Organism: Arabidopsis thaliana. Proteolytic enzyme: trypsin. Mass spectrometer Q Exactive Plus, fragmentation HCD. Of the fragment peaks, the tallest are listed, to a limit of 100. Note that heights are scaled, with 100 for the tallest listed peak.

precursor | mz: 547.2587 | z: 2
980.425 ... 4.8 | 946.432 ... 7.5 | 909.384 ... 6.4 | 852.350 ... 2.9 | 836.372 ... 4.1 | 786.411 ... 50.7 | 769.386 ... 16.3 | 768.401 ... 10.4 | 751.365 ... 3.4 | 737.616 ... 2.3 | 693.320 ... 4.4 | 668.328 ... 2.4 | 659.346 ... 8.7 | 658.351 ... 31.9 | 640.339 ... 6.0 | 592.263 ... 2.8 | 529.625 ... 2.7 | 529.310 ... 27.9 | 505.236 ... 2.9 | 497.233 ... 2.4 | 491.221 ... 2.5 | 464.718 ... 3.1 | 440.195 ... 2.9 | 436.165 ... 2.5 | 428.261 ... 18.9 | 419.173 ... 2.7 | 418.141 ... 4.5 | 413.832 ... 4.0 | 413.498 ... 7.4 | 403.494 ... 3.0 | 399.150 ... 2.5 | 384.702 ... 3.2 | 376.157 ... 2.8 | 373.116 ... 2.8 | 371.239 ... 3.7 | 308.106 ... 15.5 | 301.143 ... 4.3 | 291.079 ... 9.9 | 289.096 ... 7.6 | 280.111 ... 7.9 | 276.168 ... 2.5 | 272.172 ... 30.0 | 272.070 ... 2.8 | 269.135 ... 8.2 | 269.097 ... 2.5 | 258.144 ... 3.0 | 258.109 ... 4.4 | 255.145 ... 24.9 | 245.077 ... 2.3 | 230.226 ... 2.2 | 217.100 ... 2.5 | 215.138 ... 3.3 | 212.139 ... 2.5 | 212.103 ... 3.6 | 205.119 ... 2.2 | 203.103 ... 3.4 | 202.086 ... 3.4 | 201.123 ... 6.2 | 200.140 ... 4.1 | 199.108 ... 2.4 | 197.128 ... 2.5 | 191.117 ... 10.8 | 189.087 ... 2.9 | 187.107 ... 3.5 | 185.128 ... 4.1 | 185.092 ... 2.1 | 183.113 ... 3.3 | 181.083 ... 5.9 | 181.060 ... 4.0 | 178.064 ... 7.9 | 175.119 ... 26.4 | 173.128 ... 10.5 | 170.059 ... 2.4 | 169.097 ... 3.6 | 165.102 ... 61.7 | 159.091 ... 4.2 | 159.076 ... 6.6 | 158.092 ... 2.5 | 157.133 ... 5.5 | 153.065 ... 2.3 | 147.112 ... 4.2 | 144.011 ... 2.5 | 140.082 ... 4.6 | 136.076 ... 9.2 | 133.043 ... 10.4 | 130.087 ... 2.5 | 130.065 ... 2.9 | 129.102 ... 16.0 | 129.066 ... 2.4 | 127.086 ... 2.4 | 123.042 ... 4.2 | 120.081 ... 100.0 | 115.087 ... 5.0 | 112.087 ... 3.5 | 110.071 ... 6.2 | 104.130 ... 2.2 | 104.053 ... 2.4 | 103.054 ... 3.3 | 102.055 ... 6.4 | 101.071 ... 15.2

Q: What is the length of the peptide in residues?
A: 9 residues in total.

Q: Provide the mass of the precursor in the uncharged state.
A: Using (m/z − 1.00728) × 2, the mass is 1092.503 Da.

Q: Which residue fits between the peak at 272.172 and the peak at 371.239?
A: The distance between the peaks is 99.067, which fits the residue mass of valine (V), 99.068.

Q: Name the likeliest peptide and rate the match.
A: {"FC[Carbamidomethyl]QETGVPR": 0.99}

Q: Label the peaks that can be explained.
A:
ion	m/z
immonium Q	101.07
immonium E	102.06
immonium R-17	112.09
immonium F	120.08
immonium C(cam)	133.04
y1-17	158.09
int. TG	159.08
y1	175.12
int. VP	197.13
y2-17	255.15
int. QE	258.11
int. TGV	258.14
y2	272.17
a2	280.11
int. C[Carbamidomethyl]Q	289.10
b2	308.11
y3	371.24
y7-18^2	384.70
int. C[Carbamidomethyl]QE	418.14
y4	428.26
b3	436.17
y8-18^2	464.72
y5	529.31
y6-18	640.34
y6	658.35
y7-18	768.40
y7-17	769.39
y7	786.41
y8	946.43

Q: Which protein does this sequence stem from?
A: Zinc-finger homeodomain protein 1 (ZHD1, Q9FKP8), residues 228 to 236 (shared; other genes: 1).